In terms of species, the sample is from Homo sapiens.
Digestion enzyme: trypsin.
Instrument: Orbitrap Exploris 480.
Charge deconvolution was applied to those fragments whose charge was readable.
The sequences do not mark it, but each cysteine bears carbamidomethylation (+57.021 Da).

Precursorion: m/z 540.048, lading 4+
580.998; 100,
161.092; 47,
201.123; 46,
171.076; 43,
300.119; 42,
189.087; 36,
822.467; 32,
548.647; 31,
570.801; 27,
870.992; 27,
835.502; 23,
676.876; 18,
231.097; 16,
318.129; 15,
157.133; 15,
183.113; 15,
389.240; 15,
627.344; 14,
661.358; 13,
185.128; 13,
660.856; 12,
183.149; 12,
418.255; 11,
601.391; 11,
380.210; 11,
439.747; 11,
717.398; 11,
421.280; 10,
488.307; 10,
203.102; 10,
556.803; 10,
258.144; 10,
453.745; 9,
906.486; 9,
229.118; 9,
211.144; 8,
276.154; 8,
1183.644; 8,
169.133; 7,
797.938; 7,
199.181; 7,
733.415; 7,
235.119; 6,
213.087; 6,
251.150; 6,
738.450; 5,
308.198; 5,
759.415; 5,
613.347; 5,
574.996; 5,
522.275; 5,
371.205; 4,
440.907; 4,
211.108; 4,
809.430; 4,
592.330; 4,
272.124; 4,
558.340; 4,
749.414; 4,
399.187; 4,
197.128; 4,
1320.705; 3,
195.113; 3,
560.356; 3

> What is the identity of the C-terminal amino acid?
Residue: lysine (K).

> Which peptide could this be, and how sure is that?
1. STEVPPILHSNFPHLVLEK 99%

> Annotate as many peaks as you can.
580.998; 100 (y15+++),
161.092; 47 (a2+),
201.123; 46 (internal EV-CO),
171.076; 43 (b2-H2O+),
300.119; 42 (b3-H2O+),
189.087; 36 (b2+),
822.467; 32 (y14++),
548.647; 31 (y14+++),
570.801; 27 (n/a),
870.992; 27 (y15++),
835.502; 23 (y7+),
676.876; 18 (n/a),
231.097; 16 (internal TE),
318.129; 15 (b3+),
157.133; 15 (n/a),
183.113; 15 (n/a),
389.240; 15 (y3+),
627.344; 14 (n/a),
661.358; 13 (y11++ 13C),
185.128; 13 (n/a),
660.856; 12 (y11++),
183.149; 12 (internal PI-CO),
418.255; 11 (y7++),
601.391; 11 (y5+),
380.210; 11 (n/a),
439.747; 11 (n/a),
717.398; 11 (y12++),
421.280; 10 (internal PPIL),
488.307; 10 (y4+),
203.102; 10 (internal TE-CO),
556.803; 10 (n/a),
258.144; 10 (y2-H2O+),
453.745; 9 (n/a),
906.486; 9 (n/a),
229.118; 9 (internal EV),
211.144; 8 (internal PI),
276.154; 8 (y2+),
1183.644; 8 (y10+),
169.133; 7 (internal VP-CO),
797.938; 7 (n/a),
199.181; 7 (n/a),
733.415; 7 (n/a),
235.119; 6 (internal PH),
213.087; 6 (internal TE-H2O),
251.150; 6 (internal LH),
738.450; 5 (y6+),
308.198; 5 (internal PPI),
759.415; 5 (n/a),
613.347; 5 (n/a),
574.996; 5 (n/a),
522.275; 5 (b10-H2O++),
371.205; 4 (n/a),
440.907; 4 (y11+++),
211.108; 4 (internal EV-H2O),
809.430; 4 (n/a),
592.330; 4 (y10++),
272.124; 4 (n/a),
558.340; 4 (internal PPILH),
749.414; 4 (n/a),
399.187; 4 (b4-H2O+),
197.128; 4 (internal VP),
1320.705; 3 (y11+),
195.113; 3 (internal PP),
560.356; 3 (internal PHLVL)

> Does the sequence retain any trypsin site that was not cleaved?
No missed cleavages.

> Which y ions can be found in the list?
y2, y3, y4, y5, y6, y7, y10, y11, y12, y14 and y15.

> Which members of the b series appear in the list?
b2 and b3.

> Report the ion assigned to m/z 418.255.
m/z 418.255 is labelled y7++, which refers to the last 7 residues (PHLVLEK), charge 2+.